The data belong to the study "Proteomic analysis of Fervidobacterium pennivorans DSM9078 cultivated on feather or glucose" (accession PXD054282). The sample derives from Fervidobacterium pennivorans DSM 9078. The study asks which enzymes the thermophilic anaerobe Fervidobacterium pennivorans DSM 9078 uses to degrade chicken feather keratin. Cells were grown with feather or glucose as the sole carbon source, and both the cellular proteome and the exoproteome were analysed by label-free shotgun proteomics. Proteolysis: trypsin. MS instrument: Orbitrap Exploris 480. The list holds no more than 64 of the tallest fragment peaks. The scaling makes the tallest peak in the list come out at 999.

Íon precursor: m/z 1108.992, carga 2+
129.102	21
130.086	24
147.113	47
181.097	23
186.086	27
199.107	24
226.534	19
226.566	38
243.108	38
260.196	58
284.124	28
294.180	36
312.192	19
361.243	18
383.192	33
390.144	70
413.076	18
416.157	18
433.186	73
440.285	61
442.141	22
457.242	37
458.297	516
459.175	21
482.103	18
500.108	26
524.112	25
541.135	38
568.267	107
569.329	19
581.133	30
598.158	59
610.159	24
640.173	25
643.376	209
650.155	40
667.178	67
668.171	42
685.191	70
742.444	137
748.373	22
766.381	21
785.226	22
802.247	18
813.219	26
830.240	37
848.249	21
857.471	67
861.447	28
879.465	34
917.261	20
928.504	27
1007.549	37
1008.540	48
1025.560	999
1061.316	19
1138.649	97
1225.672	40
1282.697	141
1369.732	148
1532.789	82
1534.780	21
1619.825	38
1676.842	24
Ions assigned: 129.102 [y1-H2O], 130.086 [y1-NH3], 147.113 [y1], 181.097 [PT-H2O internal], 186.086 [b2], 199.107 [PT internal], 243.108 [b3], 260.196 [y2], 284.124 [PAD internal], 294.180 [PTI-H2O internal], 312.192 [PTI internal], 361.243 [y3], 383.192 [PADV internal], 390.144 [b4], 413.076 [GM[Oxidation]C[Trioxidation]G internal], 440.285 [y4-H2O], 458.297 [y4], 524.112 [b5-NH3], 541.135 [b5], 568.267 [PADVGQ internal], 569.329 [y5-NH3], 581.133 [b6-NH3], 598.158 [b6], 643.376 [y6], 667.178 [b7-H2O], 668.171 [b7-NH3], 685.191 [b7], 742.444 [y7], 830.240 [b8-H2O], 848.249 [b8], 857.471 [y8], 928.504 [y9], 1007.549 [y10-H2O], 1008.540 [y10-NH3], 1025.560 [y10], 1061.316 [b11-H2O], 1138.649 [y11], 1225.672 [y12], 1282.697 [y13], 1369.732 [y14], 1532.789 [y15], 1619.825 [y16], 1676.842 [y17]
Interpretation: GQGM[Oxidation]C[Trioxidation]GSYSGSIPADVGQPTIK - 90%
Monoisotopic mass: 2215.9725 Da | Intensity explained: 87% | Measured neutral mass: 2215.969 Da | Order taken from the database: G1-Q2, G17-Q18